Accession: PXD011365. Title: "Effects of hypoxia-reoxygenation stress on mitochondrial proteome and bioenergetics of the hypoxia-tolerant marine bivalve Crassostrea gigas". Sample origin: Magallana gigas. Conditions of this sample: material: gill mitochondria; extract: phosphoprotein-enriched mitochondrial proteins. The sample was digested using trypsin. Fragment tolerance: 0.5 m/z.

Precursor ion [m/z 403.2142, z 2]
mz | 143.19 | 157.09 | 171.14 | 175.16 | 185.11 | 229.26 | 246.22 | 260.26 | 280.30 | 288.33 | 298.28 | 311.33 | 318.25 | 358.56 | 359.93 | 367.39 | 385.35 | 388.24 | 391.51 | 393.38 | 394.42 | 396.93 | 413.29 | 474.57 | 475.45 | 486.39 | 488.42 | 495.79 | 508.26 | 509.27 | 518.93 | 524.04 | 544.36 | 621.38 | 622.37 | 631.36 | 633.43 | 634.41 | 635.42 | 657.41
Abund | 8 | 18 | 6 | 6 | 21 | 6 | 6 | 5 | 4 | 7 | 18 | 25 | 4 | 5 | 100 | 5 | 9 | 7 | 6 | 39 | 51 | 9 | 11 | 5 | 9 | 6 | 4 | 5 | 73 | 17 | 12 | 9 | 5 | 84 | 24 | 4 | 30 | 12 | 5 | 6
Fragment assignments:
ion	m/z
a2	157.09
y1	175.16
b2	185.11
y2-NH3	229.26
y2	246.22
b3-H2O	280.30
b3	298.28
y5(2+)	311.33
y6(2+)	359.93
y3	393.38
p-H2O(2+)	394.42
b4	413.29
y4	508.26
y4+i	509.27
y5	621.38
y5+i	622.37
b6	631.36
Leading candidate: SPLDFAR (99%)
Modified residues: none
Calculated mass: 804.4130 Da
Mass error: +1.0 ppm
Neutral mass: 804.414 Da
Stretches of unproven order: none